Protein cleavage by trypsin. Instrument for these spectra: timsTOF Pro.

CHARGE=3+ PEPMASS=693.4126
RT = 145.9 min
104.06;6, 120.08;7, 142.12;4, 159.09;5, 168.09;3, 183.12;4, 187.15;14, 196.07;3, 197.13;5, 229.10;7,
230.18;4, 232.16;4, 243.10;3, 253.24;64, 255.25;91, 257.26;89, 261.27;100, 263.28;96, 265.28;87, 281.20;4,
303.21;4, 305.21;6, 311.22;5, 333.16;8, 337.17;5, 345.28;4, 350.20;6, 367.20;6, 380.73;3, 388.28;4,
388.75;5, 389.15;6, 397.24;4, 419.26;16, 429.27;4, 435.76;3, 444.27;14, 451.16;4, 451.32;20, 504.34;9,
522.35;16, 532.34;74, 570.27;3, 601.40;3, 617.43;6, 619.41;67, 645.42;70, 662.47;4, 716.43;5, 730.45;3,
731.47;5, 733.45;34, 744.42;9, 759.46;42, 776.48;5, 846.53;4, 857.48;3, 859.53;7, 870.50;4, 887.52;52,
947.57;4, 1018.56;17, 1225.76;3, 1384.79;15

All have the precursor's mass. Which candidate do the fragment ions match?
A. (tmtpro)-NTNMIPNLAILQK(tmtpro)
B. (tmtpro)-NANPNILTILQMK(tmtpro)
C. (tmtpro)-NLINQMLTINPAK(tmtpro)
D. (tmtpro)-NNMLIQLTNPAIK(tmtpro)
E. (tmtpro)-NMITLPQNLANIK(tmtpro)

(tmtpro)-NLINQMLTINPAK(tmtpro) (C).

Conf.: 99%
Fragment annotation:
* 305.21 = cleaved tag
* 419.26 = b(1)
* 451.32 = y(1)
* 504.34 = a(2)
* 522.35 = y(2)
* 532.34 = b(2)
* 601.40 = y(3)-H2O
* 617.43 = a(3)
* 619.41 = y(3)
* 645.42 = b(3)
* 716.43 = y(4)-NH3
* 731.47 = a(4)
* 733.45 = y(4)
* 759.46 = b(4)
* 846.53 = y(5)
* 870.50 = b(5)-NH3
* 887.52 = b(5)
* 947.57 = y(6)
* 1018.56 = b(6)